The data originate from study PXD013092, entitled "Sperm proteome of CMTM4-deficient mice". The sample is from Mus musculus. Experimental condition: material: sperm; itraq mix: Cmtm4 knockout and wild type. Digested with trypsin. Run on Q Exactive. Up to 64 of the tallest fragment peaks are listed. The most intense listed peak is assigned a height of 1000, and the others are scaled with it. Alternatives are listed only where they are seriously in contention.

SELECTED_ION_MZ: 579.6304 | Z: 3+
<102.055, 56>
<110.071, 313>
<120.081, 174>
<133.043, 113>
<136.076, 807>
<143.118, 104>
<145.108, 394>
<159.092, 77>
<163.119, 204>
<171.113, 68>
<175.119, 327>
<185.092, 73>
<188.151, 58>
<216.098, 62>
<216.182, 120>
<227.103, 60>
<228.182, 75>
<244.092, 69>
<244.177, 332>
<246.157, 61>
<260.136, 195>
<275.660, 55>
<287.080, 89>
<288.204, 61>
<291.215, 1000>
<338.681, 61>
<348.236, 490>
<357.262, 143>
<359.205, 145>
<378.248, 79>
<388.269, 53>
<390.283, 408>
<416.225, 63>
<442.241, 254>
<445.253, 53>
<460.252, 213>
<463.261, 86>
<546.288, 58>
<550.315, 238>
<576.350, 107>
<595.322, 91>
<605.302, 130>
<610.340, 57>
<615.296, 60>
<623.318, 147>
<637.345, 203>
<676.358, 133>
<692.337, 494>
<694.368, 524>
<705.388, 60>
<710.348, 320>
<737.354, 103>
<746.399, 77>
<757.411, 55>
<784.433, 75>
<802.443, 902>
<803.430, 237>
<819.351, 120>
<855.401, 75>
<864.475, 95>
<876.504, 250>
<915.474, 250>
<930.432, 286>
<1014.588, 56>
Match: [iTRAQ4plex]-DVTYSYGLGSC[Carbamidomethyl]VK[iTRAQ4plex]
Estimated confidence: very high
Could also be: none close
Monoisotopic mass: 1735.8695 Da
Mass error: -0.0 ppm
Share of listed intensity explained: 54%
Bond coverage: 12 of 12
Protein: Outer dense fiber protein 1 (Odf1, Q61999)
Residues: 171-183
Protein's organism: Mus musculus
Stretches of unproven order: none
Interpreted peaks: 291.215 y1, 390.283 y2, 550.315 y3, 275.660 y3++, 637.345 y4, 694.368 y5, 864.475 y7, 260.136 b1, 359.205 b2, 460.252 b3, 623.318 b4, 710.348 b5, 930.432 b7, 676.358 y5-H2O, 338.681 y5-H2O++, 442.241 b3-H2O, 605.302 b4-H2O, 692.337 b5-H2O, 855.401 b6-H2O, 595.322 a4, 143.118 int. GL-CO, 171.113 int. GL, 133.043 C(cam) immonium, 136.076 Y immonium, 145.108 tag ion